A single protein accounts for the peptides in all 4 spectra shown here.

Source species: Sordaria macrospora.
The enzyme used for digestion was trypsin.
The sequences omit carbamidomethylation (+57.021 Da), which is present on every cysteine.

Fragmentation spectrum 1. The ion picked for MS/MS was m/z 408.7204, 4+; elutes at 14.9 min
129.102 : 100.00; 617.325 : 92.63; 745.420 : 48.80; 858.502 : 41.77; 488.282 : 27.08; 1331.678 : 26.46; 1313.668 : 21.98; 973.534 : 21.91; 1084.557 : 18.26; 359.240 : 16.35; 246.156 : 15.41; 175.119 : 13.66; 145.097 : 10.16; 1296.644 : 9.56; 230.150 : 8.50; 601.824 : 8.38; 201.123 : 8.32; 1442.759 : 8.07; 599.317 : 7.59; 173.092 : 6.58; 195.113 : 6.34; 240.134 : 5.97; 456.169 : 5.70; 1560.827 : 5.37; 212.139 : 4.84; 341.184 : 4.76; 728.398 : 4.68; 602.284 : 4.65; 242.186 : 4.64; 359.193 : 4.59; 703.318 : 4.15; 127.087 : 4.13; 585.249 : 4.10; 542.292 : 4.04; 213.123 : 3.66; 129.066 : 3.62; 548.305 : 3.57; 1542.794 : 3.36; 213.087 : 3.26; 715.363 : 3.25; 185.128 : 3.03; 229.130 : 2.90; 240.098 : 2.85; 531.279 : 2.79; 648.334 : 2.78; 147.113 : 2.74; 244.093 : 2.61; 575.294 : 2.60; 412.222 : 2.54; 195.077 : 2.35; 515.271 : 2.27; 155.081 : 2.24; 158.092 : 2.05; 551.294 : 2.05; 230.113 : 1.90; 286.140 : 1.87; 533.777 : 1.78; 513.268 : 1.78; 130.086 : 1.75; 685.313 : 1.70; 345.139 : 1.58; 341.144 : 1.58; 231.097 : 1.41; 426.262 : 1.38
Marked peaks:
| m/z | ion |
|---|---|
| 145.097 | a2 |
| 155.081 | b2-H2O |
| 158.092 | y1-NH3 |
| 173.092 | b2 |
| 175.119 | y1 |
| 185.128 | internal LA |
| 212.139 | internal TK-H2O |
| 213.087 | internal ET-H2O |
| 229.130 | y2-NH3 |
| 230.113 | internal TQ |
| 230.150 | internal TK |
| 231.097 | internal ET |
| 242.186 | internal LK |
| 244.093 | internal QD |
| 246.156 | y2 |
| 341.184 | internal TKE-H2O |
| 345.139 | internal TQD |
| 359.193 | internal TKE |
| 359.240 | y3 |
| 412.222 | b4-H2O |
| 488.282 | y4 |
| 513.268 | b5-H2O |
| 531.279 | b5 |
| 542.292 | y9-H2O²⁺ |
| 551.294 | y9²⁺ |
| 599.317 | y5-H2O |
| 601.824 | y10²⁺ |
| 617.325 | y5 |
| 728.398 | y6-NH3 |
| 745.420 | y6 |
| 858.502 | y7 |
| 973.534 | y8 |
| 1084.557 | y9-NH3 |
| 1313.668 | y11-H2O |
| 1331.678 | y11 |
| 1442.759 | y12-NH3 |
| 1560.827 | y13 |
Proposed sequence: ATKETQDLKEELAR [0.99]

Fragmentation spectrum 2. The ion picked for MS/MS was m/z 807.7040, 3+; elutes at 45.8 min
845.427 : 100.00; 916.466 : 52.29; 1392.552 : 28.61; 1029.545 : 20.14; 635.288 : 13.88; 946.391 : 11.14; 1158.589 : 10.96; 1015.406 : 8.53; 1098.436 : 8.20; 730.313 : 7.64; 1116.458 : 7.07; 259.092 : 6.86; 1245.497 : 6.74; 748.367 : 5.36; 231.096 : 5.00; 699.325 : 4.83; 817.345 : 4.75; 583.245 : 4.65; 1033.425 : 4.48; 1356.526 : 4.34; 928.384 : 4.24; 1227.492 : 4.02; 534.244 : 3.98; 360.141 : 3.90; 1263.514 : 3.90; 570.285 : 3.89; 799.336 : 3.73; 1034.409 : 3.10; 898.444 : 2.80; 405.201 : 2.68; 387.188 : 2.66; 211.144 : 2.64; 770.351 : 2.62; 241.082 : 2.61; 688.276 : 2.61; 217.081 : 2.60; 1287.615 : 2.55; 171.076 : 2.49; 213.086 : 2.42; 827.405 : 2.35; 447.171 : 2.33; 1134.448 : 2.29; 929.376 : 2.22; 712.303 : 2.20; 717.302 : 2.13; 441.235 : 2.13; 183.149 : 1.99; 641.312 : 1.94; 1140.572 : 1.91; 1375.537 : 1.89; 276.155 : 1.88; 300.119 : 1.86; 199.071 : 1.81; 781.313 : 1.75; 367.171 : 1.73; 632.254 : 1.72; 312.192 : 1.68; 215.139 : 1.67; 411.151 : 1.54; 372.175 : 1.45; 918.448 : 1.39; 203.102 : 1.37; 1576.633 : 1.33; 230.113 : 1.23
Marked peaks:
| m/z | ion |
|---|---|
| 183.149 | internal PL-CO |
| 199.071 | internal TD-H2O |
| 203.102 | y3²⁺ |
| 211.144 | internal PL |
| 213.086 | b2-NH3 |
| 215.139 | internal LT |
| 217.081 | internal TD |
| 230.113 | b2 |
| 231.096 | internal TE |
| 241.082 | internal EE-H2O |
| 259.092 | internal EE |
| 276.155 | y2 |
| 312.192 | internal PLT |
| 360.141 | internal TEE |
| 367.171 | b3 |
| 372.175 | internal EEI |
| 387.188 | y3-H2O |
| 405.201 | y3 |
| 441.235 | internal PLTE |
| 447.171 | internal ESTE |
| 534.244 | y4 |
| 583.245 | b5 |
| 632.254 | b11²⁺ |
| 635.288 | y5 |
| 688.276 | b12-NH3²⁺ |
| 712.303 | b6-H2O |
| 730.313 | b6 |
| 748.367 | y6 |
| 799.336 | b7-H2O |
| 817.345 | b7 |
| 827.405 | y7-H2O |
| 845.427 | y7 |
| 898.444 | y8-H2O |
| 916.466 | y8 |
| 928.384 | b8-H2O |
| 929.376 | b8-NH3 |
| 946.391 | b8 |
| 1015.406 | b9-H2O |
| 1029.545 | y9 |
| 1033.425 | b9 |
| 1116.458 | b10-H2O |
| 1140.572 | y10-H2O |
| 1158.589 | y10 |
| 1245.497 | b11-H2O |
| 1263.514 | b11 |
| 1287.615 | y11 |
| 1375.537 | b12-NH3 |
| 1392.552 | b12 |
Proposed sequence: TQHTDFSESTEEIAPLTEEEK [0.99]

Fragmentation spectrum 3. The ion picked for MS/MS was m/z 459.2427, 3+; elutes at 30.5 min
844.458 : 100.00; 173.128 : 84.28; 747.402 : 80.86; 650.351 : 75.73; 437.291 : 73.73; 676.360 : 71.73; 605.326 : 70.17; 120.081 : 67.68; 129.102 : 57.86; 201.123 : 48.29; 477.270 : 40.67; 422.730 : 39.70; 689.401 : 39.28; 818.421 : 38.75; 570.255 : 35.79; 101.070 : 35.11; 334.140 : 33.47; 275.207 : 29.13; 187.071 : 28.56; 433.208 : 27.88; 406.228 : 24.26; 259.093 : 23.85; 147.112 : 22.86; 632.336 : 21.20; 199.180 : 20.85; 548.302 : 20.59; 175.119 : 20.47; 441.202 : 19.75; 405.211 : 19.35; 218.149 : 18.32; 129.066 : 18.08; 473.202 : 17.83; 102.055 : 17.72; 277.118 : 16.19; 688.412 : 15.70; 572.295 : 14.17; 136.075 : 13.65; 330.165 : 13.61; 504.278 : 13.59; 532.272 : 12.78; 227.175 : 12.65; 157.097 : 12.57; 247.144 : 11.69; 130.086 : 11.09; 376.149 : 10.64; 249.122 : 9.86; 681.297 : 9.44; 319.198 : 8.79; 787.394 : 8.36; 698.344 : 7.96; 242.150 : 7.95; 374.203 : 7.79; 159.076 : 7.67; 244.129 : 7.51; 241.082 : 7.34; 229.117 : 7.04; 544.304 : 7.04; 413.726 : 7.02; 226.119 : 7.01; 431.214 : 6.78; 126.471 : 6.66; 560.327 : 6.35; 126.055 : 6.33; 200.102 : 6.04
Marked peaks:
| m/z | ion |
|---|---|
| 101.070 | Imm-Q |
| 102.055 | Imm-E |
| 129.102 | y1-H2O |
| 130.086 | y1-NH3 |
| 147.112 | y1 |
| 173.128 | a2 |
| 200.102 | internal AGA |
| 201.123 | b2 |
| 218.149 | y2 |
| 319.198 | y3 |
| 330.165 | b3 |
| 406.228 | y4 |
| 441.202 | b4-H2O |
| 477.270 | y5 |
| 548.302 | y6 |
| 572.295 | b5 |
| 605.326 | y7 |
| 676.360 | y8 |
| 787.394 | y9-NH3 |
Proposed sequence: SLEELQAGAASTAK [0.99]
Probable co-eluting peptide: VFEGVPPPYDKK, charge 3, m/z 459.24; its peaks: b2 247.144, y2 275.207, b4 433.208, b5 532.272, y5 650.351, y6 747.402, y7 844.458

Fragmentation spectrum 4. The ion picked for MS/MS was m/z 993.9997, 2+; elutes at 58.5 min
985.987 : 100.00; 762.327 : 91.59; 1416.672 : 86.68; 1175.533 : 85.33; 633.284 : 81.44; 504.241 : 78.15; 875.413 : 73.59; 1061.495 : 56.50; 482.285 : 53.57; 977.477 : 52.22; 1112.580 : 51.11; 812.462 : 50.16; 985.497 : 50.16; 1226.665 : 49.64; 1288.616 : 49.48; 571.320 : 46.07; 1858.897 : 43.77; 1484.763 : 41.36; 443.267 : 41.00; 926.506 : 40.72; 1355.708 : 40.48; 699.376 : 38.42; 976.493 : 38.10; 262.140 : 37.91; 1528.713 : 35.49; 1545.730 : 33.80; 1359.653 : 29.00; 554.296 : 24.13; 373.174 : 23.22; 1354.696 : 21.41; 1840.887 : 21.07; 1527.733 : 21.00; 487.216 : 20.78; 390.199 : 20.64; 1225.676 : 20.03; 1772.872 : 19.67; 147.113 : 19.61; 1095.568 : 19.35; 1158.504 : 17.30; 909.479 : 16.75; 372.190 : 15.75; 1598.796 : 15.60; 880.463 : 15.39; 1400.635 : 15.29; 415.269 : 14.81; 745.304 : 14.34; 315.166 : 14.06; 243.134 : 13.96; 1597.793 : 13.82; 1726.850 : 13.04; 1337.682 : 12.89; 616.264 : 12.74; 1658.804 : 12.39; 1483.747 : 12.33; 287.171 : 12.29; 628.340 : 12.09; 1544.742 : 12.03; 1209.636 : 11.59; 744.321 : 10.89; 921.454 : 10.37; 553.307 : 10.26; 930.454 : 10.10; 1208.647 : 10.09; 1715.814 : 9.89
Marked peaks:
| m/z | ion |
|---|---|
| 147.113 | y1 |
| 243.134 | internal LE |
| 262.140 | y2 |
| 315.166 | internal SGGL |
| 372.190 | y3-H2O |
| 373.174 | y3-NH3 |
| 390.199 | y3 |
| 415.269 | a5 |
| 443.267 | b5 |
| 487.216 | y4-NH3 |
| 504.241 | y4 |
| 553.307 | b6-H2O |
| 554.296 | b6-NH3 |
| 571.320 | b6 |
| 616.264 | y5-NH3 |
| 628.340 | b7 |
| 633.284 | y5 |
| 699.376 | b8 |
| 744.321 | y6-H2O |
| 745.304 | y6-NH3 |
| 762.327 | y6 |
| 812.462 | b9 |
| 875.413 | y7 |
| 909.479 | b10-NH3 |
| 926.506 | b10 |
| 985.497 | precursor-NH3²⁺ |
| 1061.495 | y8 |
| 1095.568 | b11-NH3 |
| 1112.580 | b11 |
| 1158.504 | y9-NH3 |
| 1175.533 | y9 |
| 1208.647 | b12-NH3 |
| 1225.676 | b12 |
| 1288.616 | y10 |
| 1337.682 | b13-NH3 |
| 1354.696 | b13 |
| 1359.653 | y11 |
| 1416.672 | y12 |
| 1483.747 | b14 |
| 1544.742 | y13 |
| 1597.793 | b15 |
| 1598.796 | b15 isotope |
| 1840.887 | b17 |
| 1858.897 | y17 |
Proposed sequence: KSGGLQGALNWLEENQDK [0.99]

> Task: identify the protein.
Uncharacterized protein (SMACR_05524, A0A8S8ZZB1).

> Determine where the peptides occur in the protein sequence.
KSGGLQGALNWLEENQDK (25-42), SLEELQAGAASTAK (43-56), TQHTDFSESTEEIAPLTEEEK (98-118), ATKETQDLKEELAR (154-167).

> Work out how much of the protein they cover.
67 out of 314 residues (21%).